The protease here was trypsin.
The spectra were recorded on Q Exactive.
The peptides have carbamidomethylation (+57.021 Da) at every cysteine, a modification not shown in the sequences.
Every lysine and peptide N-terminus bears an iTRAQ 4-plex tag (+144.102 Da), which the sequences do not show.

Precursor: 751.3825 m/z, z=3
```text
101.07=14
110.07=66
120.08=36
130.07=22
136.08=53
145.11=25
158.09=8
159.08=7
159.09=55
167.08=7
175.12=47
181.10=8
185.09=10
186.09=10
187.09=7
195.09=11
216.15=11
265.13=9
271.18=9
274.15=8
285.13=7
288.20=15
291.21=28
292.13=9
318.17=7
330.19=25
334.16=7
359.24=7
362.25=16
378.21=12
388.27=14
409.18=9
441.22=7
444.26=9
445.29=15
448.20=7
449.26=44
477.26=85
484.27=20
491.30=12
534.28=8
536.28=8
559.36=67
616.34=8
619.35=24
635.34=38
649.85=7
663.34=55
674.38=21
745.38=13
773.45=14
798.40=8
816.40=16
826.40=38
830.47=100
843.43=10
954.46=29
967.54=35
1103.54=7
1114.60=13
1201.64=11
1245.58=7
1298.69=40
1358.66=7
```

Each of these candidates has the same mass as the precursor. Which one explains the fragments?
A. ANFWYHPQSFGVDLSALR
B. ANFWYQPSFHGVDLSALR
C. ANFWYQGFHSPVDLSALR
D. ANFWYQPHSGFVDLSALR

It is B, ANFWYQPSFHGVDLSALR. Ion types: b and y; matched: 12 for A, 19 for B, 14 for C and 15 for D.

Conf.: high, 99%
Assignments: 101.07 (immonium Q) | 110.07 (immonium H) | 120.08 (immonium F) | 136.08 (immonium Y) | 145.11 (whole tag) | 158.09 (y1-NH3) | 159.08 (int. SA) | 159.09 (immonium W) | 167.08 (int. PS-H2O) | 175.12 (y1) | 185.09 (int. PS) | 195.09 (int. HG) | 216.15 (b1) | 271.18 (y2-NH3) | 285.13 (int. FH) | 288.20 (y2) | 292.13 (int. YQ) | 330.19 (b2) | 334.16 (int. FW) | 359.24 (y3) | 409.18 (int. HGVD) | 441.22 (int. FHGV) | 448.20 (int. NFW) | 449.26 (a3) | 477.26 (b3) | 484.27 (y9++) | 559.36 (y5) | 635.34 (a4) | 649.85 (y12++) | 663.34 (b4) | 674.38 (y6) | 745.38 (p-H2O+++) | 773.45 (y7) | 798.40 (a5) | 826.40 (b5) | 830.47 (y8) | 954.46 (b6) | 967.54 (y9) | 1114.60 (y10) | 1201.64 (y11) | 1298.69 (y12)